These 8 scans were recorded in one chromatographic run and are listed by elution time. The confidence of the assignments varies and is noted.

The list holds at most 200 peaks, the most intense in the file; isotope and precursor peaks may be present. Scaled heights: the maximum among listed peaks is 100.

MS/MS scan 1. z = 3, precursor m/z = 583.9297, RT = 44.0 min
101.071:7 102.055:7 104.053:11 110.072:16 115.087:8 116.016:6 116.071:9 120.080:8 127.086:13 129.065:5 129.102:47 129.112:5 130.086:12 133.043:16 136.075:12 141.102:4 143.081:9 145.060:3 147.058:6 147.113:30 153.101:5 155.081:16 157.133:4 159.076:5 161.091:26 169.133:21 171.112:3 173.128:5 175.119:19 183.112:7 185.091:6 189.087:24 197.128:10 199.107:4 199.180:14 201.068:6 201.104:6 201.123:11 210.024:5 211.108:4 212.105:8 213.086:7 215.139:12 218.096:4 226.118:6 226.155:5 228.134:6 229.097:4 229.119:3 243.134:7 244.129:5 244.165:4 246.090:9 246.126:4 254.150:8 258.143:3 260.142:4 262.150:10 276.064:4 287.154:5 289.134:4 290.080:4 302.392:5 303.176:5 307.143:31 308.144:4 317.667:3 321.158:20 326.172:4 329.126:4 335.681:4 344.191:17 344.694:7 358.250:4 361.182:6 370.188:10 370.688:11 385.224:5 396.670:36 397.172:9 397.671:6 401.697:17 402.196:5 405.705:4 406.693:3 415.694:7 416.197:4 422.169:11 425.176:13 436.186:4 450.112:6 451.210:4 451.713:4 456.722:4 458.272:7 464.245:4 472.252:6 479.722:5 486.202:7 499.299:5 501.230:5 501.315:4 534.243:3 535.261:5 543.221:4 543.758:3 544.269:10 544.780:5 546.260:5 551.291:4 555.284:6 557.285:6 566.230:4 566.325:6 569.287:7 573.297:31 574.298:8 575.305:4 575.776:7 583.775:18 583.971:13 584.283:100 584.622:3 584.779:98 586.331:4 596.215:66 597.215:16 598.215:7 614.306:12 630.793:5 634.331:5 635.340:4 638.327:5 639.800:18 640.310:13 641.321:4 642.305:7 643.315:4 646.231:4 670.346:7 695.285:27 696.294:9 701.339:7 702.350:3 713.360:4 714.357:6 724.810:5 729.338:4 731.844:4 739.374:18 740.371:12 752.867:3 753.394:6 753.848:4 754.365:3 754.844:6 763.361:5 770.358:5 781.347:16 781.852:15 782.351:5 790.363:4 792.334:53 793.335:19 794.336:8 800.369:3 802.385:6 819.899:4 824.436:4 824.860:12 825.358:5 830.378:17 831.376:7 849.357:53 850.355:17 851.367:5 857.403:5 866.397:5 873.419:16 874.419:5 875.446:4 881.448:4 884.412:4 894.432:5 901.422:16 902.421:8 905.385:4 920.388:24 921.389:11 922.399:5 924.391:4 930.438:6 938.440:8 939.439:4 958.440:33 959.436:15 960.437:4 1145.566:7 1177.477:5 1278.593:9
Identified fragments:
147.113  y1
321.158  y2
436.186  y3
596.215  y4
695.285  y5
792.334  y6
396.670  y6²⁺
849.357  y7
425.176  y7²⁺
920.388  y8
1177.477  y10
724.810  y12²⁺
781.347  y13²⁺
824.860  y14²⁺
189.087  b2
458.272  b4
573.297  b5
287.154  b5²⁺
670.346  b6
335.681  b6²⁺
830.378  b7
415.694  b7²⁺
901.422  b8
451.210  b8²⁺
958.440  b9
479.722  b9²⁺
129.102  y1-H2O
130.086  y1-NH3
555.284  b5-H2O
406.693  b7-H2O²⁺
161.091  a2
802.385  a7
873.419  a8
930.438  a9
101.071  internal-AG-CO
127.086  internal-GP-CO
129.065  internal-AG
155.081  internal-GP
169.133  internal-PV-CO
173.128  internal-SI-CO
183.112  internal-SI-H2O
185.091  internal-DP-CO
197.128  internal-PV
201.123  internal-SI
213.086  internal-DP
226.118  internal-AGP
254.150  internal-GPV
276.064  internal-C[Carbamidomethyl]D
290.080  internal-DC[Propionamide]
329.126  internal-PC[Carbamidomethyl]A
385.224  internal-IRD
450.112  internal-C[Carbamidomethyl]DC[Propionamide]
472.252  internal-SIRD
646.231  internal-PVC[Carbamidomethyl]DC[Propionamide]
129.112  immonium R
133.043  immonium C(cam)
397.172  y6²⁺ isotope
397.671  y6²⁺ 2nd isotope
416.197  b7²⁺ isotope
451.713  b8²⁺ isotope
574.298  b5 isotope
575.305  b5 2nd isotope
597.215  y4 isotope
598.215  y4 2nd isotope
696.294  y5 isotope
781.852  y13²⁺ isotope
782.351  y13²⁺ 2nd isotope
793.335  y6 isotope
794.336  y6 2nd isotope
825.358  y14²⁺ isotope
831.376  b7 isotope
850.355  y7 isotope
851.367  y7 2nd isotope
874.419  a8 isotope
902.421  b8 isotope
921.389  y8 isotope
922.399  y8 2nd isotope
959.436  b9 isotope
960.437  b9 2nd isotope
Top candidate: TSIRDPC[Carbamidomethyl]AGPVC[Carbamidomethyl]DC[Propionamide]K
Est. probability: 0.90
Calculated monoisotopic mass: 1748.7644 Da
Precursor neutral mass: 1748.767 Da

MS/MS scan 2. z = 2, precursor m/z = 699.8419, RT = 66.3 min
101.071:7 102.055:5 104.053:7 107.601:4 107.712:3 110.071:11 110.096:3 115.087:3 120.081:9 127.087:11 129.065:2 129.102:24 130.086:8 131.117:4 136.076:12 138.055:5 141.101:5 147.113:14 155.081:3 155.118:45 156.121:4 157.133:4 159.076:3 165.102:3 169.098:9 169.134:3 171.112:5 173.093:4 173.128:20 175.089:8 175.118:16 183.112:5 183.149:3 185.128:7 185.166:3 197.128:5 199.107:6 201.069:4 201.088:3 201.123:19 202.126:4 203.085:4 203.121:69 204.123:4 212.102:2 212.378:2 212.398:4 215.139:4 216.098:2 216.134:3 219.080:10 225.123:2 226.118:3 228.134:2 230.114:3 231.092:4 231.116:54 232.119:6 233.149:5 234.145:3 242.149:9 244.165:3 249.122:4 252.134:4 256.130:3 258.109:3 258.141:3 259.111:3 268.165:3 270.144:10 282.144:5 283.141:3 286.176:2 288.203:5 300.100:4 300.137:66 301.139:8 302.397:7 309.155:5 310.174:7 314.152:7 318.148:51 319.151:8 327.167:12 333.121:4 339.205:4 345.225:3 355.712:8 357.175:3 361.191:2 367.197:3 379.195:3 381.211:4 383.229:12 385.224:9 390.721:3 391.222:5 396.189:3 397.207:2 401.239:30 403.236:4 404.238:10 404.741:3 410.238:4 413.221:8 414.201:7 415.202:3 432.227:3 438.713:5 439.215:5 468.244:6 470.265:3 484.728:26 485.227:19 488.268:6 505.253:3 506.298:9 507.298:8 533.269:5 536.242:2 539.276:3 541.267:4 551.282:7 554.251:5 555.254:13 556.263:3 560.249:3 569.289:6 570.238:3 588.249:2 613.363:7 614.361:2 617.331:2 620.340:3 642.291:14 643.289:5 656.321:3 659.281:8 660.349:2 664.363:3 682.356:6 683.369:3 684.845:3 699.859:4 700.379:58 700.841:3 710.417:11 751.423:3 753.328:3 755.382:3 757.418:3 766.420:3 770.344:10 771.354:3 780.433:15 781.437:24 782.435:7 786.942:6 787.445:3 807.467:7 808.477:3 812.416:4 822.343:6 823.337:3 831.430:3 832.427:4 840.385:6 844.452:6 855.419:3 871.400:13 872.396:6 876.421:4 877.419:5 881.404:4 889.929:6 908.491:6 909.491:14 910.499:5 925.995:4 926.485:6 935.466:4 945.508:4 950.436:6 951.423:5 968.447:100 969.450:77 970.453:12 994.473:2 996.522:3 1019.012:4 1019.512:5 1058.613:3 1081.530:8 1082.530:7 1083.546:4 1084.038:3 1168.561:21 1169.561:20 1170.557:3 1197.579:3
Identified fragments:
147.113  y1
310.174  y2
381.211  y3
555.254  y4
642.291  y5
770.344  y6
871.400  y7
968.447  y8
484.728  y8²⁺
1081.530  y9
541.267  y9²⁺
1168.561  y10
231.116  b2
318.148  b3
129.102  y1-H2O
130.086  y1-NH3
753.328  y6-NH3
950.436  y8-H2O
951.423  y8-NH3
300.137  b3-H2O
413.221  b4-H2O
203.121  a2
171.112  internal-PT-CO
173.128  internal-SL-CO
183.112  internal-SL-H2O
199.107  internal-PT
201.069  internal-MS-H2O
201.123  internal-SL
212.102  internal-TQ-H2O
216.098  internal-QS
219.080  internal-MS
230.114  internal-TQ
309.155  internal-PTQ-H2O
327.167  internal-PTQ
333.121  internal-SC[Propionamide]A
414.201  internal-PTQS
588.249  internal-PTQSC[Propionamide]
659.281  internal-PTQSC[Propionamide]A
101.071  immonium Q
104.053  immonium M
136.076  immonium Y
202.126  internal-SL isotope
204.123  a2 isotope
232.119  b2 isotope
301.139  b3-H2O isotope
319.151  b3 isotope
415.202  internal-PTQS isotope
485.227  y8²⁺ isotope
556.263  y4 isotope
643.289  y5 isotope
771.354  y6 isotope
872.396  y7 isotope
969.450  y8 isotope
970.453  y8 2nd isotope
1082.530  y9 isotope
1083.546  y9 2nd isotope
1169.561  y10 isotope
1170.557  y10 2nd isotope
Top candidate: VMSLPTQSC[Propionamide]AYK
Est. probability: 0.90
Calculated monoisotopic mass: 1397.6683 Da
Protein: Syntaxin-binding protein 5 (Stxbp5, Q8K400)
Protein positions: 926-937
Precursor neutral mass: 1397.669 Da

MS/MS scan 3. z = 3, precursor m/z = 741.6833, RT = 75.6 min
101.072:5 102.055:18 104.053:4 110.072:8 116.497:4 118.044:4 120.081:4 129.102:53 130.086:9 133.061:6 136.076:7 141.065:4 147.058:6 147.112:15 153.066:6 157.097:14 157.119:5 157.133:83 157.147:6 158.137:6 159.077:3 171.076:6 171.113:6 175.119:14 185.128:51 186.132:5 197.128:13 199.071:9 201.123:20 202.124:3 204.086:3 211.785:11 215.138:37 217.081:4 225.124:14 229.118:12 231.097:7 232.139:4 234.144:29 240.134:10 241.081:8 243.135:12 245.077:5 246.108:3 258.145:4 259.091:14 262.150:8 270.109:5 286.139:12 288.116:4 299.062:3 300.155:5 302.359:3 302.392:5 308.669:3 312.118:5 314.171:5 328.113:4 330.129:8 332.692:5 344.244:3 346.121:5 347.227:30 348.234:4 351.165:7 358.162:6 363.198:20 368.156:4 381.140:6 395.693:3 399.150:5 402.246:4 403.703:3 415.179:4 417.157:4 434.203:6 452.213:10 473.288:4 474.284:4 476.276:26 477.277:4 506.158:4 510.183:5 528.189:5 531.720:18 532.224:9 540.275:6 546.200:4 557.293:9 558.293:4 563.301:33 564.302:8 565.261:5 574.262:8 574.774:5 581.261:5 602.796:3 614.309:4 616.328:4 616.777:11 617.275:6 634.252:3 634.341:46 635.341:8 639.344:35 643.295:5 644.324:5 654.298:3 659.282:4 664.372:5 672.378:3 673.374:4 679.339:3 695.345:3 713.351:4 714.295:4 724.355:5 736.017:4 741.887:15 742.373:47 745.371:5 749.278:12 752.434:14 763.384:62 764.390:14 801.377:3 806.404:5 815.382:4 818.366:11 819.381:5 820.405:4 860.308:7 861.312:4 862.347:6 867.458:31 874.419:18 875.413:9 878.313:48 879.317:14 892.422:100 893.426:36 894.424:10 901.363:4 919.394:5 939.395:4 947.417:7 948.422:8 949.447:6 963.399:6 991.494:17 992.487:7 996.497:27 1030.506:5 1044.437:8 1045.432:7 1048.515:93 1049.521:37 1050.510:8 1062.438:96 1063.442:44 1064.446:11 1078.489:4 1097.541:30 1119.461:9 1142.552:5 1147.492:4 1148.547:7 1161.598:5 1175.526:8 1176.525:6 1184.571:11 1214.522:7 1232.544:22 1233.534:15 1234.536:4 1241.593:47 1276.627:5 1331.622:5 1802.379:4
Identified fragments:
147.112  y1
234.144  y2
347.227  y3
476.276  y4
563.301  y5
634.341  y6
763.384  y7
892.422  y8
991.494  y9
1048.515  y10
1161.598  y11
1276.627  y12
185.128  b2
314.171  b3
557.293  b5
644.324  b6
947.417  b8
1062.438  b9
531.720  b9²⁺
1175.526  b10
1232.544  b11
616.777  b11²⁺
1331.622  b12
129.102  y1-H2O
130.086  y1-NH3
616.328  y6-H2O
308.669  y6-H2O²⁺
745.371  y7-H2O
1030.506  y10-H2O
1044.437  b9-H2O
1214.522  b11-H2O
157.133  a2
141.065  internal-AS-H2O
157.097  internal-GV
159.077  internal-AS
171.113  internal-IG
199.071  internal-SE-H2O
201.123  internal-LS
215.138  internal-IE-CO
217.081  internal-SE
225.124  internal-IE-H2O
229.118  internal-DI
231.097  internal-E[Methyl]D-CO
240.134  internal-EK-H2O
241.081  internal-E[Methyl]D-H2O
243.135  internal-IE
258.145  internal-EK
259.091  internal-E[Methyl]D
270.109  internal-EAS-H2O
286.139  internal-DIG
288.116  internal-EAS
312.118  internal-EEA-H2O
330.129  internal-EEA
358.162  internal-VEE
415.179  internal-GVEE
417.157  internal-EEAS
506.158  internal-DSC[Carbamidomethyl]E[Methyl]
102.055  immonium E
158.137  a2 isotope
186.132  b2 isotope
202.124  internal-LS isotope
348.234  y3 isotope
477.277  y4 isotope
532.224  b9²⁺ isotope
558.293  b5 isotope
564.302  y5 isotope
617.275  b11²⁺ isotope
635.341  y6 isotope
764.390  y7 isotope
893.426  y8 isotope
894.424  y8 2nd isotope
948.422  b8 isotope
992.487  y9 isotope
1045.432  b9-H2O isotope
1049.521  y10 isotope
1050.510  y10 2nd isotope
1063.442  b9 isotope
1064.446  b9 2nd isotope
1176.525  b10 isotope
1233.534  b11 isotope
1234.536  b11 2nd isotope
Top candidate: AIEKDSC[Carbamidomethyl]E[Methyl]DIGVEEASELSK
Est. probability: 0.70
Could also be: AIEKD[Methyl]SC[Carbamidomethyl]EDIGVEEASELSK 0.05; AIEK[Methyl]DSC[Carbamidomethyl]EDIGVEEASELSK 0.05
Positional isomers that this scan does not fully resolve.
Precursor neutral mass: 2222.028 Da

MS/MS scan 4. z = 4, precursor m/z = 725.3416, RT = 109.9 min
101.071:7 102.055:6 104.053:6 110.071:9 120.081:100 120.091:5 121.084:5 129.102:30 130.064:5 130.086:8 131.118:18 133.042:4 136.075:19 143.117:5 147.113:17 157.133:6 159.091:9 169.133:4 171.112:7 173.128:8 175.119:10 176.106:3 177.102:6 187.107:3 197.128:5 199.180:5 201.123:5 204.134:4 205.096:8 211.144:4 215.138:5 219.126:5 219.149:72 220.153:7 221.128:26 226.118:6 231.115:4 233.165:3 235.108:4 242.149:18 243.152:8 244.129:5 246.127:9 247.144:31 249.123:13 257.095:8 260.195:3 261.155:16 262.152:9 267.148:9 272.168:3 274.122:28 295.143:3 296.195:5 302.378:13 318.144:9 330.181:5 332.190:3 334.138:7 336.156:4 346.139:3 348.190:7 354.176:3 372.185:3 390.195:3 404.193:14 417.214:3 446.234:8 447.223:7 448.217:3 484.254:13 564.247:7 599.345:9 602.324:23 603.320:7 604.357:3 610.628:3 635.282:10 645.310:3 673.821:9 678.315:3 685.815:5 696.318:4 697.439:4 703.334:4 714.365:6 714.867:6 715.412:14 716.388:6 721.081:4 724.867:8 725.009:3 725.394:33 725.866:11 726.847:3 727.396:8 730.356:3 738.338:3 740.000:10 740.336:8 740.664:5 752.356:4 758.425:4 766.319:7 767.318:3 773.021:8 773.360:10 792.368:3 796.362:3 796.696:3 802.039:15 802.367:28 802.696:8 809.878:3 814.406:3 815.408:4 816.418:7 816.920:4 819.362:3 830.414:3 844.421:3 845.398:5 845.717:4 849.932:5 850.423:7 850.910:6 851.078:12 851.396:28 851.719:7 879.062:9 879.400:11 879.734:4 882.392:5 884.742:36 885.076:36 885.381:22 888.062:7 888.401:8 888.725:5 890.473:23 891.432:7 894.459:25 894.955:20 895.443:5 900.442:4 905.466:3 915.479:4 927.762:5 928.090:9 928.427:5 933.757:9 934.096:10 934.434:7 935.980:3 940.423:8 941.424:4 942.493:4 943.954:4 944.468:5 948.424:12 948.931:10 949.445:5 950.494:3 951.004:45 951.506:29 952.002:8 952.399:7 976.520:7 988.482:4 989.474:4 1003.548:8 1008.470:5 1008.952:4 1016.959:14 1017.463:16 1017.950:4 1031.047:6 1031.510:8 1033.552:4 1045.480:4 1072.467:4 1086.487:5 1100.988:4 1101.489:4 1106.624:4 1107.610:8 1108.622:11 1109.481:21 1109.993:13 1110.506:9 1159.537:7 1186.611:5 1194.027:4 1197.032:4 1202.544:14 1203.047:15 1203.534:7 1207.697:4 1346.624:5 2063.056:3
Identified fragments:
147.113  y1
261.155  y2
564.247  y4
635.282  y5
318.144  y5²⁺
766.319  y6
952.399  y7
752.356  y12²⁺
809.878  y13²⁺
948.424  y15²⁺
1016.959  y16²⁺
678.315  y16³⁺
1109.481  y18²⁺
740.000  y18³⁺
773.021  y19³⁺
1202.544  y20²⁺
802.039  y20³⁺
884.742  y22³⁺
933.757  y23³⁺
247.144  b2
348.190  b3
129.102  y1-H2O
130.086  y1-NH3
244.129  y2-NH3
882.392  y14-H2O²⁺
1072.467  y17-NH3²⁺
1100.988  y18-NH3²⁺
1194.027  y20-NH3²⁺
330.181  b3-H2O
796.362  b14-NH3²⁺
1159.537  b20-NH3²⁺
219.149  a2
721.081  precursor-NH3⁴⁺
187.107  internal-SV
211.144  internal-PI
221.128  internal-FT-CO
231.115  internal-FT-H2O
235.108  internal-FS
242.149  internal-IQ
249.123  internal-FT
336.156  internal-TFS
372.185  internal-SVGQ
101.071  immonium Q
104.053  immonium M
110.071  immonium H
120.081  immonium F
133.042  immonium C(cam)
136.075  immonium Y
159.091  immonium W
121.084  immonium F isotope
220.153  a2 isotope
740.336  y18³⁺ isotope
740.664  y18³⁺ 2nd isotope
767.318  y6 isotope
773.360  y19³⁺ isotope
802.367  y20³⁺ isotope
802.696  y20³⁺ 2nd isotope
885.076  y22³⁺ isotope
934.096  y23³⁺ isotope
934.434  y23³⁺ 2nd isotope
948.931  y15²⁺ isotope
949.445  y15²⁺ 2nd isotope
1017.463  y16²⁺ isotope
1017.950  y16²⁺ 2nd isotope
1101.489  y18-NH3²⁺ isotope
1109.993  y18²⁺ isotope
1110.506  y18²⁺ 2nd isotope
1203.047  y20²⁺ isotope
1203.534  y20²⁺ 2nd isotope
Top candidate: VFTFSVGQHNYDRGPIQWMAC[Carbamidomethyl]E[Methyl]NK
Est. probability: 0.90
Calculated monoisotopic mass: 2897.3378 Da
Precursor neutral mass: 2897.337 Da

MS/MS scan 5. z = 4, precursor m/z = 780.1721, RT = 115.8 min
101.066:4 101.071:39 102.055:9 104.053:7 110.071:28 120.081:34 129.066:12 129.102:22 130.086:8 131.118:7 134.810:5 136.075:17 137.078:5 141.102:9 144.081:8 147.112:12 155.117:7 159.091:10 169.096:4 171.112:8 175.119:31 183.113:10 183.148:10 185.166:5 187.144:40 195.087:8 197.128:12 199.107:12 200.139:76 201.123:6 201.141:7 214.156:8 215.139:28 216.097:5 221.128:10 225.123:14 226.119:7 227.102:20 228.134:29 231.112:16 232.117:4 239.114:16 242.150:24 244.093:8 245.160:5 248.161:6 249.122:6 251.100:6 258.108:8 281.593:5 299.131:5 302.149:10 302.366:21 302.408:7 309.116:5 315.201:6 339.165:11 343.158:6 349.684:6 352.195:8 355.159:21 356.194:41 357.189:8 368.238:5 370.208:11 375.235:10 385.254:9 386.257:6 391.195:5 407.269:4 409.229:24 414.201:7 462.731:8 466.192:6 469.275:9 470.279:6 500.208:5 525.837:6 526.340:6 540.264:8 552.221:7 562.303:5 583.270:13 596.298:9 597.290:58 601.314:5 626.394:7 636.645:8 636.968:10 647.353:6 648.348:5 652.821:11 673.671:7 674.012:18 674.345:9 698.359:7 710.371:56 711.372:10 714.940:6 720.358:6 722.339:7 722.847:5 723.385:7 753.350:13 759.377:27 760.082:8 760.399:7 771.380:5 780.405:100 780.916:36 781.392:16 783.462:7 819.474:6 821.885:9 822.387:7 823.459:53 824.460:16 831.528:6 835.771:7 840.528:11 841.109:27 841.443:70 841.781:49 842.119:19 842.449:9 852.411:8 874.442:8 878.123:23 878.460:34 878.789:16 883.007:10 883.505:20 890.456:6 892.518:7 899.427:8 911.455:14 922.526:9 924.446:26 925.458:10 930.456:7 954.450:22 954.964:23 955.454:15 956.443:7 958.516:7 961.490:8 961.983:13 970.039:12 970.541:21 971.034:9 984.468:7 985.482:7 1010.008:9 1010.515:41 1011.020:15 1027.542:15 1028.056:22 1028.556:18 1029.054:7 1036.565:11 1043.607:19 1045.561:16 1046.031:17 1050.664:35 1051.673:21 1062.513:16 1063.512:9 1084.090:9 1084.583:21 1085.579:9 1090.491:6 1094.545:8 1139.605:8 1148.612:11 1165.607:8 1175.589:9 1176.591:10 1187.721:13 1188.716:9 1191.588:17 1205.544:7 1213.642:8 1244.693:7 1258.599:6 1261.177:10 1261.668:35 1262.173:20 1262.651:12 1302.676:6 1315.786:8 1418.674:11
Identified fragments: no ion series assigned
Top candidate: unassigned
Precursor neutral mass: 3116.659 Da

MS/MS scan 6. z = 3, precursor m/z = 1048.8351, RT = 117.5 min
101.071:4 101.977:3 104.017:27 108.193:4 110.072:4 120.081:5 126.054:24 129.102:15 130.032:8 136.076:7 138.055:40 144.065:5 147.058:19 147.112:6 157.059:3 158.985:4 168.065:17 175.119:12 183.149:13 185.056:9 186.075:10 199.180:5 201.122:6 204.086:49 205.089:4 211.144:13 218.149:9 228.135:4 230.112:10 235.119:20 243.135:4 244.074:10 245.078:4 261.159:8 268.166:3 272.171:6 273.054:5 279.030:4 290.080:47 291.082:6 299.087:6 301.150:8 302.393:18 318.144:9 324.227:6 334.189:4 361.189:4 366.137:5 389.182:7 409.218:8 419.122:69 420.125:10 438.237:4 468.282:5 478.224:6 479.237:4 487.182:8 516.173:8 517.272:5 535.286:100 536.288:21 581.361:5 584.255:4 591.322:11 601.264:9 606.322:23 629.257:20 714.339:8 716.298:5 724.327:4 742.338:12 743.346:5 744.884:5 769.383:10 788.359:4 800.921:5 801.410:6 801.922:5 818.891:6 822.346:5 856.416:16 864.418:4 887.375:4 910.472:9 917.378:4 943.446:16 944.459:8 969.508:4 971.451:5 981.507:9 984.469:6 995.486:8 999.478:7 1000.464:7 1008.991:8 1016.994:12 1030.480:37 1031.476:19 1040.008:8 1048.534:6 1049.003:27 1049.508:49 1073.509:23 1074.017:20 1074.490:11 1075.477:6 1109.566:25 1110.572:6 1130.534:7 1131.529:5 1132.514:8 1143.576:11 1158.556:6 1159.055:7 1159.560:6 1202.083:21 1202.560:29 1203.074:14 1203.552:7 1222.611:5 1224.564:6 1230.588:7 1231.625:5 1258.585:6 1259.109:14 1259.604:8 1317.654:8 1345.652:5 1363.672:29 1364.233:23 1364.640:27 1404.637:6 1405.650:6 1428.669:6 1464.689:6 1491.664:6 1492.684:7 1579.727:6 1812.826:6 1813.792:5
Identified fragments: no ion series assigned
Top candidate: no reliable match
Precursor neutral mass: 3143.483 Da

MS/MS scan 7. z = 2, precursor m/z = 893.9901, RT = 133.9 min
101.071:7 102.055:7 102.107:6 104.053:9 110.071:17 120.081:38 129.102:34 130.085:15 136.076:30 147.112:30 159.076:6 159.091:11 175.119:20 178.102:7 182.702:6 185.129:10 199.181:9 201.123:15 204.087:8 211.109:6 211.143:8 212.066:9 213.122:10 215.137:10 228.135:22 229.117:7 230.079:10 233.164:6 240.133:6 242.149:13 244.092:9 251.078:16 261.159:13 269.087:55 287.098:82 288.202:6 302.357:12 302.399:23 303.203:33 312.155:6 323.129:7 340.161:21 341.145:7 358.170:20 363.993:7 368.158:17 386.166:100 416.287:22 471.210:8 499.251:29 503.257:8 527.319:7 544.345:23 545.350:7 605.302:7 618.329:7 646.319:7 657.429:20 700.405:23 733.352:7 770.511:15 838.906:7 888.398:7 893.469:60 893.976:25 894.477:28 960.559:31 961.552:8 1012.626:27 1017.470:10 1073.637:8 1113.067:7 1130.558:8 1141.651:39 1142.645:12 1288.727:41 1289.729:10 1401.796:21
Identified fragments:
147.112  y1
303.203  y3
416.287  y4
544.345  y5
657.429  y6
770.511  y7
1012.626  y9
1141.651  y10
1288.727  y11
1401.796  y12
230.079  b2
287.098  b3
386.166  b4
499.251  b5
646.319  b6
1017.470  b9
1130.558  b10
129.102  y1-H2O
130.085  y1-NH3
527.319  y5-NH3
212.066  b2-H2O
269.087  b3-H2O
368.158  b4-H2O
358.170  a4
618.329  a6
893.976  precursor²⁺
233.164  internal-LF-CO
242.149  internal-QL
244.092  internal-EN
261.159  internal-LF
101.071  immonium Q
102.055  immonium E
120.081  immonium F
545.350  y5 isotope
894.477  precursor²⁺ isotope
1142.645  y10 isotope
1289.729  y11 isotope
Top candidate: [Formyl]-NSGVLFENQLLQIGVK
Est. probability: 0.70
Could also be: NS[Formyl]GVLFENQLLQIGVK 0.15
Positional isomers that this scan does not fully resolve.
Precursor neutral mass: 1785.966 Da

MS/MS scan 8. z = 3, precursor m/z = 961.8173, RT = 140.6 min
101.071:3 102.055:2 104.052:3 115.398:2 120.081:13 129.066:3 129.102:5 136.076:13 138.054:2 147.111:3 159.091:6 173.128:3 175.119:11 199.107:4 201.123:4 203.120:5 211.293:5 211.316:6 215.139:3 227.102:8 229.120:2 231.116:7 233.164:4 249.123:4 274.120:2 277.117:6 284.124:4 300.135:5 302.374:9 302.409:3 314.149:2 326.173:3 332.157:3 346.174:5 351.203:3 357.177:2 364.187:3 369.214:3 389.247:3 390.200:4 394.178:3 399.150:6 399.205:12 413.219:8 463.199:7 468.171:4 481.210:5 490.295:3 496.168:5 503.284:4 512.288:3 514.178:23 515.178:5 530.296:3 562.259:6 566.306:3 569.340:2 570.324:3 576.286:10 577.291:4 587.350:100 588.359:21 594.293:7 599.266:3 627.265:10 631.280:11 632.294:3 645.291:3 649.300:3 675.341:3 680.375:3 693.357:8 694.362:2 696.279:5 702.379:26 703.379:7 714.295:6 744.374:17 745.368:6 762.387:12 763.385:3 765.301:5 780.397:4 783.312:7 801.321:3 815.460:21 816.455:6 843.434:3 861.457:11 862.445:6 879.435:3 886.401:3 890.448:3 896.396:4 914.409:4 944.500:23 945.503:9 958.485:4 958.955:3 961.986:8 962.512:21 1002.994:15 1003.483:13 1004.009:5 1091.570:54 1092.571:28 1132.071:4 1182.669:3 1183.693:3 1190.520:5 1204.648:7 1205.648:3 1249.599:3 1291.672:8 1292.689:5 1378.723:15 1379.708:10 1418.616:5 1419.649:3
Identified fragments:
175.119  y1
389.247  y3
490.295  y4
587.350  y5
702.379  y6
815.460  y7
944.500  y8
1091.570  y9
1204.648  y10
1291.672  y11
1378.723  y12
1002.994  y18²⁺
231.116  b2
394.178  b3
481.210  b4
594.293  b5
693.357  b6
780.397  b7
569.340  y5-H2O
570.324  y5-NH3
463.199  b4-H2O
576.286  b5-H2O
675.341  b6-H2O
762.387  b7-H2O
958.485  b9-H2O
203.120  a2
566.306  a5
173.128  internal-SL-CO
199.107  internal-PT
201.123  internal-SL
215.139  internal-TL
227.102  internal-PE
229.120  internal-DI
249.123  internal-FE-CO
277.117  internal-FE
284.124  internal-PEG
326.173  internal-VPE
346.174  internal-YSL-H2O
364.187  internal-YSL
390.200  internal-IFE
399.150  internal-PEGN[Deamidated]
503.284  internal-IFEL
514.178  internal-PEGN[Deamidated]D
627.265  internal-PEGN[Deamidated]DI
102.055  immonium E
104.052  immonium M
120.081  immonium F
136.076  immonium Y
515.178  internal-PEGN[Deamidated]D isotope
577.291  b5-H2O isotope
588.359  y5 isotope
694.362  b6 isotope
703.379  y6 isotope
763.385  b7-H2O isotope
816.455  y7 isotope
945.503  y8 isotope
1003.483  y18²⁺ isotope
1092.571  y9 isotope
1205.648  y10 isotope
1292.689  y11 isotope
1379.708  y12 isotope
Top candidate: MVYSLVSVPEGN[Deamidated]DISSIFELDPTTLR
Est. probability: 0.40
Precursor neutral mass: 2882.430 Da

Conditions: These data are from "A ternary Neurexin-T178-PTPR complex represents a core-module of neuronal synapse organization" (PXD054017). Species listed for the study: Mus musculus and Rattus norvegicus. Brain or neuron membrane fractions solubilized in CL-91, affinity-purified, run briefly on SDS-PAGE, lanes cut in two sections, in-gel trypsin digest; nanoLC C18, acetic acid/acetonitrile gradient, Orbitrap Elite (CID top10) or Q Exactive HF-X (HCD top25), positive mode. Sample details: material: brain membrane fraction; treatment: none (input membranes); method: Q Exactive HF-X, HCD top25. For digestion, trypsin was used. Fragmented by HCD.